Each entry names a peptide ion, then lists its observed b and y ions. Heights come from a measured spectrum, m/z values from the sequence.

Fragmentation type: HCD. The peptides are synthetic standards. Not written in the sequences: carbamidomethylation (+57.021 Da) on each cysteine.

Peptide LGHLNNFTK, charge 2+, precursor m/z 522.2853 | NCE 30
- 147.113 (17) = y1
- 171.113 (2) = b2
- 248.160 (14) = y2
- 308.172 (32) = b3
- 325.174 (1) = b6^2
- 395.229 (4) = y3
- 421.256 (6) = b4
- 437.233 (100) = y7^2
- 449.233 (2) = b8^2
- 465.743 (55) = y8^2
- 509.272 (5) = y4
- 535.299 (3) = b5
- 623.315 (22) = y5
- 649.342 (8) = b6
- 736.399 (35) = y6
- 796.410 (8) = b7
- 873.458 (4) = y7
- 897.458 (3) = b8
- 930.479 (6) = y8

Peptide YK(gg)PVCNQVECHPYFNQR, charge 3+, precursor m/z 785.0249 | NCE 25
- 406.208 (16) = b2
- 561.251 (1) = y8^2
- 796.357 (1) = y12^2
- 824.405 (10) = y6
- 876.372 (8) = y13^2
- 925.907 (2) = y14^2
- 961.464 (1) = y7
- 974.433 (100) = y15^2
- 1121.495 (2) = y8
- 1250.537 (3) = y9

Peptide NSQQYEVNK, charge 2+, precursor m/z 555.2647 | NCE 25
- 147.113 (32) = y1
- 202.082 (47) = b2
- 261.156 (61) = y2
- 330.141 (24) = b3
- 360.224 (52) = y3
- 454.727 (47) = y7^2
- 458.199 (20) = b4
- 489.267 (42) = y4
- 498.243 (55) = y8^2
- 621.263 (19) = b5
- 652.330 (84) = y5
- 780.389 (100) = y6
- 849.374 (14) = b7
- 908.447 (60) = y7

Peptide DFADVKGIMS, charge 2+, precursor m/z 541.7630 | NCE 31
- 106.050 (45) = y1
- 237.090 (36) = y2
- 263.103 (100) = b2
- 334.140 (18) = b3
- 449.167 (25) = b4
- 535.291 (31) = y5
- 548.235 (12) = b5
- 634.359 (26) = y6
- 676.330 (3) = b6
- 733.352 (30) = b7
- 749.386 (37) = y7
- 820.423 (82) = y8
- 846.436 (58) = b8
- 977.476 (10) = b9

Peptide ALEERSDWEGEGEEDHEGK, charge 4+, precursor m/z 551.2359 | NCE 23
- 185.128 (11) = b2
- 204.134 (1) = y2
- 450.688 (3) = y8^2
- 494.230 (2) = b8^2
- 543.720 (16) = y10^2
- 558.751 (3) = b9^2
- 587.243 (1) = y15^3
- 608.242 (5) = y11^2
- 630.258 (10) = y16^3
- 673.272 (100) = y17^3
- 701.281 (2) = y12^2
- 710.966 (7) = y18^3
- 714.305 (1) = y6
- 801.374 (2) = b7
- 900.369 (2) = y8
- 987.453 (2) = b8

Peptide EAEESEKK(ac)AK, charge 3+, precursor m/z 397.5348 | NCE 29
- 147.113 (34) = y1
- 218.150 (23) = y2
- 258.679 (15) = y4^2
- 366.716 (100) = y6^2
- 388.255 (44) = y3
- 431.237 (45) = y7^2
- 495.759 (49) = y8^2
- 516.350 (35) = y4
- 531.277 (24) = y9^2
- 645.393 (14) = y5
- 732.425 (31) = y6
- 861.468 (6) = y7

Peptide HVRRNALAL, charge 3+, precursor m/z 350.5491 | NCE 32
- 132.102 (57) = y1
- 203.139 (11) = y2
- 237.135 (5) = b2
- 275.172 (5) = b4^2
- 332.194 (44) = b5^2
- 367.712 (100) = b6^2
- 393.236 (5) = b3
- 407.256 (2) = y7^2
- 424.254 (71) = b7^2
- 456.791 (6) = y8^2
- 459.773 (16) = b8^2
- 734.417 (5) = b6

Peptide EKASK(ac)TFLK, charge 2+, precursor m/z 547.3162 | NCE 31
- 147.113 (24) = y1
- 258.145 (5) = b2
- 260.197 (10) = y2
- 329.182 (8) = b3
- 407.265 (7) = y3
- 418.747 (1) = y7^2
- 482.795 (23) = y8^2
- 508.313 (17) = y4
- 678.419 (14) = y5
- 765.451 (42) = y6
- 834.436 (4) = b7
- 836.488 (100) = y7
- 947.520 (2) = b8

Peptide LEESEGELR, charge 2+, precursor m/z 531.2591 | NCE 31
- 175.119 (5) = y1
- 243.134 (43) = b2
- 288.203 (14) = y2
- 372.177 (4) = b3
- 417.246 (2) = y3
- 474.267 (25) = y4
- 603.310 (12) = y5
- 690.342 (43) = y6
- 819.384 (100) = y7
- 948.427 (29) = y8

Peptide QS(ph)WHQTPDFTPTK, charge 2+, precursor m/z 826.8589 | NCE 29
- 147.113 (9) = y1
- 248.160 (9) = y2
- 345.213 (100) = y3
- 446.261 (18) = y4
- 586.291 (16) = y10^2
- 593.329 (33) = y5
- 679.330 (17) = y11^2
- 805.409 (53) = y7
- 906.457 (33) = y8
- 1034.515 (26) = y9
- 1171.574 (12) = y10

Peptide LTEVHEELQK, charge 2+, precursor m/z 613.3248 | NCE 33
- 147.113 (41) = y1
- 215.139 (35) = b2
- 275.171 (14) = y2
- 344.182 (28) = b3
- 388.255 (15) = y3
- 392.203 (33) = y6^2
- 419.701 (4) = b7^2
- 441.738 (29) = y7^2
- 443.250 (6) = b4
- 506.259 (30) = y8^2
- 517.298 (22) = y4
- 556.783 (86) = y9^2
- 580.309 (16) = b5
- 646.341 (44) = y5
- 709.352 (16) = b6
- 783.400 (100) = y6
- 838.394 (37) = b7
- 882.468 (42) = y7
- 951.478 (25) = b8
- 1011.511 (45) = y8
- 1079.537 (14) = b9
- 1112.558 (15) = y9